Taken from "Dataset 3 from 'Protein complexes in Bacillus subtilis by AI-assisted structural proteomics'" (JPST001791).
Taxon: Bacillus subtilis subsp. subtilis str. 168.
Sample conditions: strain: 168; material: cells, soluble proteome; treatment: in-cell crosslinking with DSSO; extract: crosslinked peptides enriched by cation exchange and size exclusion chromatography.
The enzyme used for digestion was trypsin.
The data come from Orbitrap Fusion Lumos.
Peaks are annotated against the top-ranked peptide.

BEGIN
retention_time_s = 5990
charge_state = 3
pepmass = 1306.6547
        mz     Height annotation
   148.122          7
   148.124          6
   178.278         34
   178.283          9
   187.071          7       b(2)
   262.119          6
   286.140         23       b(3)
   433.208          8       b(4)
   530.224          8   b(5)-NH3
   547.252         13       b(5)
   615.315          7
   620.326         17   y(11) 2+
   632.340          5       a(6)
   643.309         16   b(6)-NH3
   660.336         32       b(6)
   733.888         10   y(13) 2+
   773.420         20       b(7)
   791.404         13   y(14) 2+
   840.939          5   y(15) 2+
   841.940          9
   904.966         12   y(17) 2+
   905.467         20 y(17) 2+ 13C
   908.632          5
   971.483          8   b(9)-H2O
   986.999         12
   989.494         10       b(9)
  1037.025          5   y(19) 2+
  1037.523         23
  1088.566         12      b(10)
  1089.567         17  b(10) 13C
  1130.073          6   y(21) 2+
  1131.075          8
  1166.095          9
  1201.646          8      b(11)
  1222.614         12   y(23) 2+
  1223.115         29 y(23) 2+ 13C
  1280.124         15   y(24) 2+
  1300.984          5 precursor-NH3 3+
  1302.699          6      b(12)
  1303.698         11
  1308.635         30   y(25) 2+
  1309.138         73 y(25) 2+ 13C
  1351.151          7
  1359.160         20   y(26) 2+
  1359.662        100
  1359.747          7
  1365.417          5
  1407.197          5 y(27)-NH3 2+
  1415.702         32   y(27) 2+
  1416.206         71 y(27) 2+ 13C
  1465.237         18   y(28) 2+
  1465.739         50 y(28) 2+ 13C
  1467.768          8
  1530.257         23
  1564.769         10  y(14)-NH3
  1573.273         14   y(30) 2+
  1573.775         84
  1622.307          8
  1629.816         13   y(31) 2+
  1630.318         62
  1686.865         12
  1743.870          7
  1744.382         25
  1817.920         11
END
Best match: DAVFNIISEVITGDNASVTYGAVDNLSSGVTTYVNRR
Reliability: very strong, 99%
Molecular formula: C169H269N47O60
Theoretical neutral mass: 3916.9443 Da
Precursor mass error: -0.5 ppm
Share of listed intensity explained: 57%
Bond coverage: 19 of 36
Source protein: Iron-sulfur cluster assembly protein SufD (sufD, O32165)
Residues: 213-249
Observed mass: 3916.942 Da
Residues the ladder does not order: D1-A2, S8-E9, N15-A16, S17-V18, T19-Y20, G21-A22, N25-L26, S27-R37